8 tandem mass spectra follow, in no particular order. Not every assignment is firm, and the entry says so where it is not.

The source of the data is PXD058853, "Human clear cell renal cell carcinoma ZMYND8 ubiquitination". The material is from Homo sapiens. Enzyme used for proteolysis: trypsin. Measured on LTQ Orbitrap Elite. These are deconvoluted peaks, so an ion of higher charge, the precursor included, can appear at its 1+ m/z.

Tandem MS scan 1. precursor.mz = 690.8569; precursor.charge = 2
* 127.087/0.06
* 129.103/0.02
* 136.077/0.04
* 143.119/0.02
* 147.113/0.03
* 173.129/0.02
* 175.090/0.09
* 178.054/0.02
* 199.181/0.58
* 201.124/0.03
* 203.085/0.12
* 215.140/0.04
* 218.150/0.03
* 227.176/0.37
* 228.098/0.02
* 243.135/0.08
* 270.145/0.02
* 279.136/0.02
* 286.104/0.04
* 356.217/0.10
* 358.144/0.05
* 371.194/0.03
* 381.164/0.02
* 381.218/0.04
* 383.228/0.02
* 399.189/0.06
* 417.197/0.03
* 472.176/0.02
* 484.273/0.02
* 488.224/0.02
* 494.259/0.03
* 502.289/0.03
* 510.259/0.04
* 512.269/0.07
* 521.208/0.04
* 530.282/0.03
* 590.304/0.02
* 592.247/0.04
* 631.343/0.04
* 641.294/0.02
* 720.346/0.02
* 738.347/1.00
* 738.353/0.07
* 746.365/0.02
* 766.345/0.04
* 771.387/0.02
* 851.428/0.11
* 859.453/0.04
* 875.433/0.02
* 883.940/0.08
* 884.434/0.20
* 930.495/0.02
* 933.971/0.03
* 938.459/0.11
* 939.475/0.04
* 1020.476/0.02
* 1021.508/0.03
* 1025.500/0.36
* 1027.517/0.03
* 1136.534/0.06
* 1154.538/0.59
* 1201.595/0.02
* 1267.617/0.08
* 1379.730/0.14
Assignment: ILESSIPMEYAK
Confidence in the match: high, 99%
Modified residues: none
Organism: Homo sapiens
Marked peaks:
* 127.087/0.06 ?
* 129.103/0.02 y1-H2O
* 136.077/0.04 immonium Y
* 143.119/0.02 ?
* 147.113/0.03 y1
* 173.129/0.02 ?
* 175.090/0.09 ?
* 178.054/0.02 ?
* 199.181/0.58 a2
* 201.124/0.03 y2-NH3
* 203.085/0.12 ?
* 215.140/0.04 internal LE-CO
* 218.150/0.03 y2
* 227.176/0.37 b2
* 228.098/0.02 ?
* 243.135/0.08 internal LE
* 270.145/0.02 ?
* 279.136/0.02 ?
* 286.104/0.04 ?
* 356.217/0.10 b3
* 358.144/0.05 internal PME
* 371.194/0.03 ?
* 381.164/0.02 ?
* 381.218/0.04 y3
* 383.228/0.02 ?
* 399.189/0.06 ?
* 417.197/0.03 internal LESS
* 472.176/0.02 ?
* 484.273/0.02 ?
* 488.224/0.02 ?
* 494.259/0.03 ?
* 502.289/0.03 a5
* 510.259/0.04 y4
* 512.269/0.07 b5-H2O
* 521.208/0.04 internal PMEY
* 530.282/0.03 b5
* 590.304/0.02 ?
* 592.247/0.04 internal PMEYA
* 631.343/0.04 ?
* 641.294/0.02 y5
* 720.346/0.02 y6-H2O
* 738.347/1.00 y6
* 738.353/0.07 ?
* 746.365/0.02 ?
* 766.345/0.04 ?
* 771.387/0.02 ?
* 851.428/0.11 y7
* 859.453/0.04 ?
* 875.433/0.02 ?
* 883.940/0.08 ?
* 884.434/0.20 ?
* 930.495/0.02 ?
* 933.971/0.03 ?
* 938.459/0.11 y8
* 939.475/0.04 ?
* 1020.476/0.02 ?
* 1021.508/0.03 ?
* 1025.500/0.36 y9
* 1027.517/0.03 ?
* 1136.534/0.06 y10-H2O
* 1154.538/0.59 y10
* 1201.595/0.02 ?
* 1267.617/0.08 y11
* 1379.730/0.14 ?

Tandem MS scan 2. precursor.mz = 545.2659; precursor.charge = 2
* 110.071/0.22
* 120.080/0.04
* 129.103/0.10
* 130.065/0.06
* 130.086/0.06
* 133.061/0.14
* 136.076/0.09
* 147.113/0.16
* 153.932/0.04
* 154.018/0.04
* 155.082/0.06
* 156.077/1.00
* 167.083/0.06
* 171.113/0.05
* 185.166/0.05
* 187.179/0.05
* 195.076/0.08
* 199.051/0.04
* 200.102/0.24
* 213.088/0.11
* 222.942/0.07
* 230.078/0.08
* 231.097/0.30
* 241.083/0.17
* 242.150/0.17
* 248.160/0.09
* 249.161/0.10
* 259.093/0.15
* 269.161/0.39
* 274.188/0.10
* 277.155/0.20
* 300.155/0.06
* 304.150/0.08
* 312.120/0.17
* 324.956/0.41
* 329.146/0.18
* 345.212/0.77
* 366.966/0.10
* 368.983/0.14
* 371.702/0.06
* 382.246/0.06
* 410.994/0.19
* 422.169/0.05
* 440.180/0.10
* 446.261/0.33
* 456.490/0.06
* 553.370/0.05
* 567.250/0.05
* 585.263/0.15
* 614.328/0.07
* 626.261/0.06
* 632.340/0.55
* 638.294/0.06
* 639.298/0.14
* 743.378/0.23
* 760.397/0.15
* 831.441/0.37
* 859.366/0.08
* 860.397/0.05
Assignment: EEAQWTPTK
Confidence in the match: high, 99%
Modified residues: none
Organism: Homo sapiens
Marked peaks:
* 110.071/0.22 ?
* 120.080/0.04 ?
* 129.103/0.10 y1-H2O
* 130.065/0.06 ?
* 130.086/0.06 y1-NH3
* 133.061/0.14 ?
* 136.076/0.09 ?
* 147.113/0.16 y1
* 153.932/0.04 ?
* 154.018/0.04 ?
* 155.082/0.06 ?
* 156.077/1.00 ?
* 167.083/0.06 ?
* 171.113/0.05 ?
* 185.166/0.05 ?
* 187.179/0.05 ?
* 195.076/0.08 ?
* 199.051/0.04 ?
* 200.102/0.24 internal AQ
* 213.088/0.11 ?
* 222.942/0.07 ?
* 230.078/0.08 ?
* 231.097/0.30 a2
* 241.083/0.17 b2-H2O
* 242.150/0.17 ?
* 248.160/0.09 y2
* 249.161/0.10 ?
* 259.093/0.15 b2
* 269.161/0.39 ?
* 274.188/0.10 ?
* 277.155/0.20 ?
* 300.155/0.06 internal TPT
* 304.150/0.08 ?
* 312.120/0.17 b3-H2O
* 324.956/0.41 ?
* 329.146/0.18 internal EAQ
* 345.212/0.77 y3
* 366.966/0.10 ?
* 368.983/0.14 ?
* 371.702/0.06 y6-H2O 2+
* 382.246/0.06 ?
* 410.994/0.19 ?
* 422.169/0.05 ?
* 440.180/0.10 b4-H2O
* 446.261/0.33 y4
* 456.490/0.06 ?
* 553.370/0.05 ?
* 567.250/0.05 ?
* 585.263/0.15 ?
* 614.328/0.07 y5-H2O
* 626.261/0.06 b5-H2O
* 632.340/0.55 y5
* 638.294/0.06 ?
* 639.298/0.14 ?
* 743.378/0.23 y6-NH3
* 760.397/0.15 y6
* 831.441/0.37 y7
* 859.366/0.08 ?
* 860.397/0.05 ?

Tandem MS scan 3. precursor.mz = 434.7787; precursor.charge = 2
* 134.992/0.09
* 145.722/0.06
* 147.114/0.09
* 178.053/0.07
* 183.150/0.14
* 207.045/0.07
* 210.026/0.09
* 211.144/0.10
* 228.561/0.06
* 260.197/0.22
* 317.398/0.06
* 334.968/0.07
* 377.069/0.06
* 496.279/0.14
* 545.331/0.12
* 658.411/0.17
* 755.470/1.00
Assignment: IPLGLDLK
Confidence in the match: fairly high, 90%
Modified residues: none
Organism: Homo sapiens
Marked peaks:
* 134.992/0.09 ?
* 145.722/0.06 ?
* 147.114/0.09 y1
* 178.053/0.07 ?
* 183.150/0.14 a2
* 207.045/0.07 ?
* 210.026/0.09 ?
* 211.144/0.10 b2
* 228.561/0.06 ?
* 260.197/0.22 y2
* 317.398/0.06 ?
* 334.968/0.07 ?
* 377.069/0.06 ?
* 496.279/0.14 internal PLGLD
* 545.331/0.12 y5
* 658.411/0.17 y6
* 755.470/1.00 y7

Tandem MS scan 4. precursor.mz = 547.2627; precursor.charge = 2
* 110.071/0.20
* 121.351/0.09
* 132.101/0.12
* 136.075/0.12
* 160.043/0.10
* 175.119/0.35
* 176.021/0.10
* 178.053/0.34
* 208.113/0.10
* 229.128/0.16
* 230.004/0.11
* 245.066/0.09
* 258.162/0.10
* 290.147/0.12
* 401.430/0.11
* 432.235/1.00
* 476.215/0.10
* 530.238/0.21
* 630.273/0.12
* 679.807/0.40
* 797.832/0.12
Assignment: unknown

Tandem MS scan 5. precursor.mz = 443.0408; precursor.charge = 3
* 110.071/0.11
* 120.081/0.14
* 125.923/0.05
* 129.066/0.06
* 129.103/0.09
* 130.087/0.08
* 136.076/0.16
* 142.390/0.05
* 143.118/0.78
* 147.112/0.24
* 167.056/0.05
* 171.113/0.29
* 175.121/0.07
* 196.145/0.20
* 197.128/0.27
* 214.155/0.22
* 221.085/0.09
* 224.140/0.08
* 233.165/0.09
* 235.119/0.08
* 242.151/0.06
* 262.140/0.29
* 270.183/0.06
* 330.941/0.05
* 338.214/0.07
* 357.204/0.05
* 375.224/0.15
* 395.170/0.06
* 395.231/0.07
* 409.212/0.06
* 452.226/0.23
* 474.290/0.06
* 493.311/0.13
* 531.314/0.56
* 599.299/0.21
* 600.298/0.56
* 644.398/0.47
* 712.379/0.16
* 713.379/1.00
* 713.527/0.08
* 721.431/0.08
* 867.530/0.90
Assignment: no reliable match

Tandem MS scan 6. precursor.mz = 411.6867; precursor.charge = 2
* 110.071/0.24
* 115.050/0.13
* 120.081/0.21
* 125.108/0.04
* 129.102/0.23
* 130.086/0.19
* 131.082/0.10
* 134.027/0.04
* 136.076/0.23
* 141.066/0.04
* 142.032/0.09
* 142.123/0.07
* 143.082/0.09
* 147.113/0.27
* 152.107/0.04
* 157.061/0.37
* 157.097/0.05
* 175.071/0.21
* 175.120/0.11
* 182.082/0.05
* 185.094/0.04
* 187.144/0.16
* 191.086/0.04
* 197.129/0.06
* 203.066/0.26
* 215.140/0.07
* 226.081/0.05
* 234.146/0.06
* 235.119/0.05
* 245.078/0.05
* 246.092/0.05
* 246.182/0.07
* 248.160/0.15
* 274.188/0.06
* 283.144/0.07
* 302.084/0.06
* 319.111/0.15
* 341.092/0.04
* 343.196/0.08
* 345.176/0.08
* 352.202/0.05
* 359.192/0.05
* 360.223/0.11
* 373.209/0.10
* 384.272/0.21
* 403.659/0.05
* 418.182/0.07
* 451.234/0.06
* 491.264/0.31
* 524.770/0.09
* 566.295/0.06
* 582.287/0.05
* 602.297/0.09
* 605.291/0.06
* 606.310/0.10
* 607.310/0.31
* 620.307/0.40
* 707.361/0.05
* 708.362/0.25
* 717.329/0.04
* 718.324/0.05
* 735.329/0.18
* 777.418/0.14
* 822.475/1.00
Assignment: SDEMNVK
Confidence in the match: fairly high, 95%
Modified residues: none
Organism: Homo sapiens
Marked peaks:
* 110.071/0.24 ?
* 115.050/0.13 ?
* 120.081/0.21 ?
* 125.108/0.04 ?
* 129.102/0.23 y1-H2O
* 130.086/0.19 y1-NH3
* 131.082/0.10 ?
* 134.027/0.04 ?
* 136.076/0.23 ?
* 141.066/0.04 ?
* 142.032/0.09 ?
* 142.123/0.07 ?
* 143.082/0.09 ?
* 147.113/0.27 y1
* 152.107/0.04 ?
* 157.061/0.37 ?
* 157.097/0.05 ?
* 175.071/0.21 a2
* 175.120/0.11 ?
* 182.082/0.05 ?
* 185.094/0.04 ?
* 187.144/0.16 ?
* 191.086/0.04 ?
* 197.129/0.06 ?
* 203.066/0.26 b2
* 215.140/0.07 ?
* 226.081/0.05 ?
* 234.146/0.06 ?
* 235.119/0.05 ?
* 245.078/0.05 ?
* 246.092/0.05 ?
* 246.182/0.07 y2
* 248.160/0.15 ?
* 274.188/0.06 ?
* 283.144/0.07 ?
* 302.084/0.06 ?
* 319.111/0.15 ?
* 341.092/0.04 ?
* 343.196/0.08 y3-NH3
* 345.176/0.08 ?
* 352.202/0.05 ?
* 359.192/0.05 ?
* 360.223/0.11 y3
* 373.209/0.10 ?
* 384.272/0.21 ?
* 403.659/0.05 ?
* 418.182/0.07 ?
* 451.234/0.06 ?
* 491.264/0.31 y4
* 524.770/0.09 ?
* 566.295/0.06 ?
* 582.287/0.05 ?
* 602.297/0.09 y5-H2O
* 605.291/0.06 ?
* 606.310/0.10 ?
* 607.310/0.31 ?
* 620.307/0.40 y5
* 707.361/0.05 ?
* 708.362/0.25 ?
* 717.329/0.04 y6-H2O
* 718.324/0.05 ?
* 735.329/0.18 y6
* 777.418/0.14 ?
* 822.475/1.00 ?

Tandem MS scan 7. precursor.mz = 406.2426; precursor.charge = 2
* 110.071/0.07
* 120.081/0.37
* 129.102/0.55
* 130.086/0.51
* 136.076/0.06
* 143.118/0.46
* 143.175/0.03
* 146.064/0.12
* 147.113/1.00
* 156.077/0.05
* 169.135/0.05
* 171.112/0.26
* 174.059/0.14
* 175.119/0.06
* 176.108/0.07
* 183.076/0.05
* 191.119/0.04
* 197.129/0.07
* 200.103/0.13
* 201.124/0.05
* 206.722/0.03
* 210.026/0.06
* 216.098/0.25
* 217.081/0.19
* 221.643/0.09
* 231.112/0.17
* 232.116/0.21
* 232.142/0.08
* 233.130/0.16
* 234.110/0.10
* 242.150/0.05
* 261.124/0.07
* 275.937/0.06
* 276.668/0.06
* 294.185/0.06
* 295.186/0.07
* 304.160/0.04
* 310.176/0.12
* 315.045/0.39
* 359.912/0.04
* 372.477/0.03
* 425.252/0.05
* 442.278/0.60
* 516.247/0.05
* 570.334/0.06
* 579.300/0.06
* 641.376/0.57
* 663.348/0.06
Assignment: AVAQPLGR
Confidence in the match: medium, 70%
Marked peaks:
* 110.071/0.07 ?
* 120.081/0.37 ?
* 129.102/0.55 ?
* 130.086/0.51 ?
* 136.076/0.06 ?
* 143.118/0.46 a2
* 143.175/0.03 ?
* 146.064/0.12 ?
* 147.113/1.00 ?
* 156.077/0.05 ?
* 169.135/0.05 ?
* 171.112/0.26 b2
* 174.059/0.14 ?
* 175.119/0.06 y1
* 176.108/0.07 ?
* 183.076/0.05 ?
* 191.119/0.04 ?
* 197.129/0.07 ?
* 200.103/0.13 ?
* 201.124/0.05 ?
* 206.722/0.03 ?
* 210.026/0.06 ?
* 216.098/0.25 ?
* 217.081/0.19 ?
* 221.643/0.09 y4 2+
* 231.112/0.17 ?
* 232.116/0.21 ?
* 232.142/0.08 y2
* 233.130/0.16 ?
* 234.110/0.10 ?
* 242.150/0.05 b3
* 261.124/0.07 ?
* 275.937/0.06 ?
* 276.668/0.06 ?
* 294.185/0.06 ?
* 295.186/0.07 ?
* 304.160/0.04 ?
* 310.176/0.12 ?
* 315.045/0.39 ?
* 359.912/0.04 ?
* 372.477/0.03 ?
* 425.252/0.05 y4-NH3
* 442.278/0.60 y4
* 516.247/0.05 ?
* 570.334/0.06 y5
* 579.300/0.06 ?
* 641.376/0.57 y6
* 663.348/0.06 ?

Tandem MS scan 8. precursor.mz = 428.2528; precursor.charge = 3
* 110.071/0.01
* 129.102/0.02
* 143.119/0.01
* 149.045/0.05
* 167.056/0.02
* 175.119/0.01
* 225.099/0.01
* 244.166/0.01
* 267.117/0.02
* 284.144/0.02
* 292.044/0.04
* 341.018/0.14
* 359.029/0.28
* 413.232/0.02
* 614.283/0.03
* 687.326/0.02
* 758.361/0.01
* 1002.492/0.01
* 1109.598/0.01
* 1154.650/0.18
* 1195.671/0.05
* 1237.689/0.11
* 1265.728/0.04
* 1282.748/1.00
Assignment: no peptide assigned